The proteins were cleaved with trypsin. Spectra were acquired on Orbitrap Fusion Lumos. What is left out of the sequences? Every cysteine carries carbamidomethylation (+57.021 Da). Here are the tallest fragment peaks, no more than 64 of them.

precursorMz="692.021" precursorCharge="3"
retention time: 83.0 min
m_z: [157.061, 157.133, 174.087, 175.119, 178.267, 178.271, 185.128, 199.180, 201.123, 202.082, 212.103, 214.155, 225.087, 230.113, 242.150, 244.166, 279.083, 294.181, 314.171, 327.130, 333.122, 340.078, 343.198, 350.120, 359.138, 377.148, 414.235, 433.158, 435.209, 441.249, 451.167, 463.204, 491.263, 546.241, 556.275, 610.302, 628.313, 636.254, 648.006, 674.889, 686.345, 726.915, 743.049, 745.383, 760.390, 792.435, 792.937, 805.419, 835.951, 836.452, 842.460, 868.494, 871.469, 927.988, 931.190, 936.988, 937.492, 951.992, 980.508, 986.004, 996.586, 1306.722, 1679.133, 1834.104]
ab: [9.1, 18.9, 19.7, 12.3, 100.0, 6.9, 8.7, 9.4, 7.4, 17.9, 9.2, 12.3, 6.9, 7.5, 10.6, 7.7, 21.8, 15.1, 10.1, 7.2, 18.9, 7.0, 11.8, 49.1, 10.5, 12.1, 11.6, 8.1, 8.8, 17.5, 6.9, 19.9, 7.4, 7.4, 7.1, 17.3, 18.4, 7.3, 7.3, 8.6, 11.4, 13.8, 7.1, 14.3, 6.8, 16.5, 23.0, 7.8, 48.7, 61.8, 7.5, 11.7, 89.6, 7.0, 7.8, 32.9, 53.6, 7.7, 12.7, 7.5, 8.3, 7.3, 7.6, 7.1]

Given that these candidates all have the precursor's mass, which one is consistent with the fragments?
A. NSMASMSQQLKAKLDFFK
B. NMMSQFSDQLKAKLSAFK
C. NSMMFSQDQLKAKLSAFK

Answer: A
Tally of matched b and y ions: 13 for A, 2 for B and 6 for C.

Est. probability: 0.99
Annotated peaks: y2 +FK at 294.181, y3 +F at 441.249, y4 +D at 556.275, y7 +AKL at 868.494, y8 +K at 996.586, y12 2+ at 726.915, y13 2+ +M at 792.435, y14 2+ +S at 835.951, y15 2+ +A at 871.469, y16 2+ +M at 936.988, y17 2+ +S at 980.508, b2 +NS at 202.082, b3 +M at 333.122, y11-NH3 2+ at 674.889, y16-H2O 2+ at 927.988, a2 at 174.087, precursor-NH3 3+ at 686.345, int. SMAS at 377.148, y13 2+ 13C at 792.937, y14 2+ 13C at 836.452, y16 2+ 13C at 937.492